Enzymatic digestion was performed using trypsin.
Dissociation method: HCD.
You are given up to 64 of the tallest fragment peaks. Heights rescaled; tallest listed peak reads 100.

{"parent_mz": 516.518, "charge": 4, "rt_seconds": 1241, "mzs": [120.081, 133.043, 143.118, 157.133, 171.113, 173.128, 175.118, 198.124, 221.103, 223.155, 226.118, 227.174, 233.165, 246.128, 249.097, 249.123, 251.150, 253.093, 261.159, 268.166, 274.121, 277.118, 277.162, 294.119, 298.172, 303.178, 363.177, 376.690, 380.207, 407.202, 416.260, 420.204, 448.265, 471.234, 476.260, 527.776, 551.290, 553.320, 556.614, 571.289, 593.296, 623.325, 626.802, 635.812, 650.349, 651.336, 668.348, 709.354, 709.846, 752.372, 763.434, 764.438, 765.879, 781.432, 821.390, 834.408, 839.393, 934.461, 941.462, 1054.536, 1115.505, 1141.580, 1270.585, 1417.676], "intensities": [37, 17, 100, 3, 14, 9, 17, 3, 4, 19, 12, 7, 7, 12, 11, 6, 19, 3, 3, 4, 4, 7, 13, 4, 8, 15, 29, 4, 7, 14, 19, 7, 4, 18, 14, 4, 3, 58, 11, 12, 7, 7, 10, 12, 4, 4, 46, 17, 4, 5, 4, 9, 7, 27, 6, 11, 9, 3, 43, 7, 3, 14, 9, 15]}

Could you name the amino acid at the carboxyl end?
Arginine (R).

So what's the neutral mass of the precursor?
Applying (m/z − 1.00728) × 4 yields 2062.043 Da.

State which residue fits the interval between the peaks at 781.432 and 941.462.
Observed difference: 160.030. Matching residue: cysteine (C) with carbamidomethylation. Residue mass: 160.031.

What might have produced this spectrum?
GLPQHLFESLC[+57.0215]IDHLQR 99%

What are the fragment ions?
m/z 120.081: imm F
m/z 133.043: imm C(cam)
m/z 143.118: a2
m/z 171.113: b2
m/z 175.118: y1
m/z 198.124: internal-PQ-CO
m/z 223.155: internal-HL-CO
m/z 226.118: internal-PQ
m/z 233.165: internal-LF-CO
m/z 246.128: internal-LC[+57.0215]-CO
m/z 249.123: internal-FE-CO
m/z 251.150: internal-HL
m/z 253.093: internal-DH
m/z 261.159: internal-LF
m/z 268.166: b3
m/z 274.121: internal-LC[+57.0215]
m/z 277.118: internal-FE
m/z 277.162: y4++
m/z 303.178: y2
m/z 363.177: internal-PQH
m/z 416.260: y3
m/z 471.234: y7++
m/z 476.260: internal-LPQH
m/z 527.776: y8++
m/z 553.320: y4
m/z 556.614: y13+++
m/z 571.289: y9++
m/z 623.325: internal-PQHLF
m/z 626.802: y10-H2O++
m/z 635.812: y10++
m/z 668.348: y5
m/z 709.354: y11++
m/z 752.372: internal-PQHLFE
m/z 765.879: y12++
m/z 781.432: y6
m/z 834.408: y13++
m/z 941.462: y7
m/z 1054.536: y8
m/z 1141.580: y9
m/z 1417.676: y11

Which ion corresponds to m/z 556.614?
The identity of the m/z 556.614 peak is y13+++: the last 13 residues (HLFESLCIDHLQR), charge 3+.

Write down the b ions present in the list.
b2 and b3.

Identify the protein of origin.
Host-nuclease inhibitor protein Gam of bacteriphage BP-933W (gamW, A0A6M7H0U4), residues 38 to 54; number of other genes with the same peptide: 3.